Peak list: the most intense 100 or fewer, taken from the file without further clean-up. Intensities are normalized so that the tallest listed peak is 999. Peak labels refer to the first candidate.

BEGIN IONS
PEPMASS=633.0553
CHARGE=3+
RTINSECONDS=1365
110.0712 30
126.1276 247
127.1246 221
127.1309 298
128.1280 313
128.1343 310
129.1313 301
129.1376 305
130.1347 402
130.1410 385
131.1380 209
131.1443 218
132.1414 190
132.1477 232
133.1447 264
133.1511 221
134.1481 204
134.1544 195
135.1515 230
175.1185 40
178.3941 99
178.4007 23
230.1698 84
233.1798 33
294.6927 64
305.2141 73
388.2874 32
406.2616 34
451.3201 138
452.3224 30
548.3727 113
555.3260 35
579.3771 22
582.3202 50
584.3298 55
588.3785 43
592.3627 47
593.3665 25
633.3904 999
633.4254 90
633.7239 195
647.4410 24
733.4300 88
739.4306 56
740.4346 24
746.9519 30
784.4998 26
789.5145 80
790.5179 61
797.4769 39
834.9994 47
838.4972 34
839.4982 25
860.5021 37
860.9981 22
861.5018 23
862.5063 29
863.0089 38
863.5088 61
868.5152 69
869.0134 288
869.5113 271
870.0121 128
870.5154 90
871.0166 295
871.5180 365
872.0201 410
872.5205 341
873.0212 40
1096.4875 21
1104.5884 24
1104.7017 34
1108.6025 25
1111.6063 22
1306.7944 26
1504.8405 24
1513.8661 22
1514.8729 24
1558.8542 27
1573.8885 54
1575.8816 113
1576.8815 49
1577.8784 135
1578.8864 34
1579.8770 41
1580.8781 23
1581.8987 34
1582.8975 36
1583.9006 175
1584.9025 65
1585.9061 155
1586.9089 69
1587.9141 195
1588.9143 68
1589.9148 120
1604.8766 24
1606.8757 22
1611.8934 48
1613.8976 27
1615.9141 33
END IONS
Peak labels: 451.32 y(1); 579.38 y(2); 789.51 y(4); 406.26 b(1); 592.36 b(3); 739.43 b(4); 838.50 b(5); 305.21 intact tag; 126.13 tag reporter; 127.12 tag reporter; 127.13 tag reporter; 128.13 tag reporter; 128.13 tag reporter; 129.13 tag reporter; 129.14 tag reporter; 130.13 tag reporter; 130.14 tag reporter; 131.14 tag reporter; 131.14 tag reporter; 132.14 tag reporter; 132.15 tag reporter; 133.14 tag reporter; 133.15 tag reporter; 134.15 tag reporter; 134.15 tag reporter; 135.15 tag reporter; 452.32 y(1) M+1; 593.37 b(3) M+1; 740.43 b(4) M+1; 790.52 y(4) M+1; 839.50 b(5) M+1
Candidate sequences:
#1 (tmtpro)-TSVFVNRPLQK(tmtpro): good
Modifications: a TMTpro tag on the N-terminus and a TMTpro tag on K11 | Calculated mass: 1896.1442 Da | Share of listed intensity explained: 45% | Bonds covered: 7 of 10 | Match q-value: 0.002 | From protein: Alpha-ketoglutarate dehydrogenase subunit 4, mitochondrial (YMR31, P19955) | Position in protein: 81-91 | Precursor neutral mass: 1896.144 Da

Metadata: The sample was prepared from Saccharomyces cerevisiae. Experimental condition: strain: W303; material: cells; genotype: wild type; medium: YEPD (yeast extract, peptone, glucose); method: TMT isobaric labelling. Digestion enzyme: trypsin. How were the ions fragmented? By HCD.